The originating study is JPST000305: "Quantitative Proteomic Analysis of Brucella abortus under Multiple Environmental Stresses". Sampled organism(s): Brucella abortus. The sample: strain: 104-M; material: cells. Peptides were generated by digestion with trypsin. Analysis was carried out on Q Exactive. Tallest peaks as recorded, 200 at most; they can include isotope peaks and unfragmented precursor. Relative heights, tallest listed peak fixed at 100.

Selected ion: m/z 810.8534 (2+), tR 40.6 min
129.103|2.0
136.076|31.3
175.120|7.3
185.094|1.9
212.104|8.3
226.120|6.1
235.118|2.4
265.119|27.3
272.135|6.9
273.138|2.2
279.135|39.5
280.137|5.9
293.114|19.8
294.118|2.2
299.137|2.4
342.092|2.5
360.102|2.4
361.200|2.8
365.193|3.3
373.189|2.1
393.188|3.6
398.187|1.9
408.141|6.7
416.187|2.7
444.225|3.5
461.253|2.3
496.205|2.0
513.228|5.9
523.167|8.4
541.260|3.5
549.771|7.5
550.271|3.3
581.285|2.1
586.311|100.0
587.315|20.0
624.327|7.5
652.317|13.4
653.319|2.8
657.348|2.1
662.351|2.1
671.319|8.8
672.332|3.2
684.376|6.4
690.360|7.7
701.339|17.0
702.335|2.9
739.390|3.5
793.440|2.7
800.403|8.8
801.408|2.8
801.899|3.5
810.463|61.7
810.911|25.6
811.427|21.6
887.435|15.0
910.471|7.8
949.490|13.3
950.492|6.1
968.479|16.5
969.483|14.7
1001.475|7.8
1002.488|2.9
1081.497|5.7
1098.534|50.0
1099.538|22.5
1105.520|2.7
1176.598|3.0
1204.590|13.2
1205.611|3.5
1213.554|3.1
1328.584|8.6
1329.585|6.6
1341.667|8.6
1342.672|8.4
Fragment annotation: y1 = 175.12; y2 = 361.20; y4 = 586.31; y5 = 701.34; y6 = 800.40; y7 = 887.44; y7++ = 444.23; y8 = 1001.48; y9 = 1098.53; y9++ = 549.77; y10 = 1213.55; y11 = 1328.58; b2 = 293.11; b3 = 408.14; b4 = 523.17; y9-NH3 = 1081.50; y9-NH3++ = 541.26; a2 = 265.12; internal PN = 212.10; internal PQ = 226.12; internal PNS = 299.14; internal EDD-H2O = 342.09; internal EDD = 360.10; internal PNSVD = 513.23; immonium Y = 136.08; b2 isotope = 294.12; y9++ isotope = 550.27; y4 isotope = 587.32; y5 isotope = 702.34; y6 isotope = 801.41; y9 isotope = 1099.54; y11 isotope = 1329.59
Match: YEDDPNSVDPQWR (0.99)
Mods: none
Mass error: +4.3 ppm
Matched intensity: 54%
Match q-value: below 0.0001
Measured neutral mass: 1619.692 Da
Order taken from the database: Y1-E2, P10-Q11